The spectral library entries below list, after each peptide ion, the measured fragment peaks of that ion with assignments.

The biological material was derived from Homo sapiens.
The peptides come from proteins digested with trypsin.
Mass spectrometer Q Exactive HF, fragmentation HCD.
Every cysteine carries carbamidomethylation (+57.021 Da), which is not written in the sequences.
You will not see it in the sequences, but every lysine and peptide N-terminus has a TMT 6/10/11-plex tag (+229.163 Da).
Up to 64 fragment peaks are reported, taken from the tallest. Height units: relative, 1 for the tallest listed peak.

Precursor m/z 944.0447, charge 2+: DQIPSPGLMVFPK
473.256 (int. 1.000) b2
473.328 (int. 0.772) y2
345.197 (int. 0.444) b1
230.170 (int. 0.387) tag ion
586.340 (int. 0.386) b3
558.345 (int. 0.347) a3
445.261 (int. 0.312) a2
376.276 (int. 0.250) y1
620.397 (int. 0.209) y3
268.165 (int. 0.136) int. PGL
362.224 (int. 0.102)
399.206 (int. 0.096) int. PGLM
248.181 (int. 0.086)
770.424 (int. 0.085) b5
924.499 (int. 0.084) b7
498.274 (int. 0.077) int. PGLMV
1037.583 (int. 0.072) b8
155.081 (int. 0.069) int. PG
273.212 (int. 0.065)
1117.665 (int. 0.064) y8
120.081 (int. 0.062) Imm-F
583.291 (int. 0.061) int. PSPGLM
719.465 (int. 0.061) y4
110.072 (int. 0.061)
1168.623 (int. 0.053) b9
452.250 (int. 0.052) int. PSPGL
230.176 (int. 0.046)
850.506 (int. 0.045) y5
1301.750 (int. 0.042) y10
634.340 (int. 0.042)
339.166 (int. 0.039) int. PSPG
371.211 (int. 0.039)
472.325 (int. 0.037)
683.393 (int. 0.037) b4
682.359 (int. 0.036)
240.171 (int. 0.036)
742.429 (int. 0.036) a5
188.160 (int. 0.035)
472.253 (int. 0.035)
136.076 (int. 0.035)
138.055 (int. 0.033)
424.255 (int. 0.033)
470.280 (int. 0.032)
323.208 (int. 0.031)
1009.586 (int. 0.030) a8
186.153 (int. 0.029)
752.414 (int. 0.029) b5-H2O
173.150 (int. 0.028)
602.387 (int. 0.027) y3-H2O
176.160 (int. 0.026)
645.342 (int. 0.025) int. PGLMVF
247.197 (int. 0.025)
248.187 (int. 0.022)
344.192 (int. 0.022)
185.092 (int. 0.021) int. PS
654.365 (int. 0.021)
565.281 (int. 0.021)
507.293 (int. 0.021)
540.334 (int. 0.020)
1267.691 (int. 0.020) b10
319.210 (int. 0.020)
434.239 (int. 0.020)
829.428 (int. 0.019)
175.119 (int. 0.019)
Probability correct: 99%